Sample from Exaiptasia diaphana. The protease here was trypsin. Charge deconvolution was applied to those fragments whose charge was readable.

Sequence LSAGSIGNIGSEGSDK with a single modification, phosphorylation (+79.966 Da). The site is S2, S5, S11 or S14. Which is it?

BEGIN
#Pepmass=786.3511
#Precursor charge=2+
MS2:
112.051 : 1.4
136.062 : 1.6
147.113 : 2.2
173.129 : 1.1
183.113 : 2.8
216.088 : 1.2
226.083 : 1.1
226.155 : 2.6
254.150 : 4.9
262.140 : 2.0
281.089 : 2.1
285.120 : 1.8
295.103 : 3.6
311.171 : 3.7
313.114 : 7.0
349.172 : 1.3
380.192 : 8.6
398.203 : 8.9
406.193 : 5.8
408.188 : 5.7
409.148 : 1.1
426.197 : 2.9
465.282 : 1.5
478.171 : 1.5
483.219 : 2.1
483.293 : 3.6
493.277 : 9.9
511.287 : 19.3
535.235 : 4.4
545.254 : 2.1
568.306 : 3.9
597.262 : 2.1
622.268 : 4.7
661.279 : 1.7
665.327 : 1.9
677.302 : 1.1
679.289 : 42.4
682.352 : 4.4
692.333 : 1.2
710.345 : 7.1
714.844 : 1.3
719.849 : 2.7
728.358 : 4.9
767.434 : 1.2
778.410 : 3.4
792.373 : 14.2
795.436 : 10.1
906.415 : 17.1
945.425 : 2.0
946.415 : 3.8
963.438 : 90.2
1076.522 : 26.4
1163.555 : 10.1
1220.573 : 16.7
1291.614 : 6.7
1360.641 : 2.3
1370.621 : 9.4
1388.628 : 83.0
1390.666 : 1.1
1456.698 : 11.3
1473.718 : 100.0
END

Localization to S2 is in line with y12 at 1163.555, y13 at 1220.573 and y14 at 1291.614; localization to S5 is not. The fragment evidence, y7 at 679.289, y10 at 963.438 and y11 at 1076.522, agrees with S2 but not with S11. Take y7 at 679.289, y10 at 963.438 and y11 at 1076.522: this evidence fits S2 and not S14. S2 bears the modification, and the peptide is LS(ph)AGSIGNIGSEGSDK.

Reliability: confident, 99%
What each peak is: [(147.113, "y1"), (183.113, "b2-H3PO4"), (254.150, "b3-H3PO4"), (262.140, "y2"), (281.089, "b2"), (311.171, "b4-H3PO4"), (349.172, "y3"), (398.203, "b5-H3PO4"), (406.193, "y4"), (409.148, "b4"), (478.171, "b5-H2O"), (511.287, "b6-H3PO4"), (535.235, "y5"), (568.306, "b7-H3PO4"), (622.268, "y6"), (661.279, "y7-H2O"), (679.289, "y7"), (682.352, "b8-H3PO4"), (792.373, "y8"), (795.436, "b9-H3PO4"), (906.415, "y9"), (945.425, "y10-H2O"), (946.415, "y10-NH3"), (963.438, "y10"), (1076.522, "y11"), (1163.555, "y12"), (1220.573, "y13"), (1291.614, "y14"), (1360.641, "y15-H3PO4")]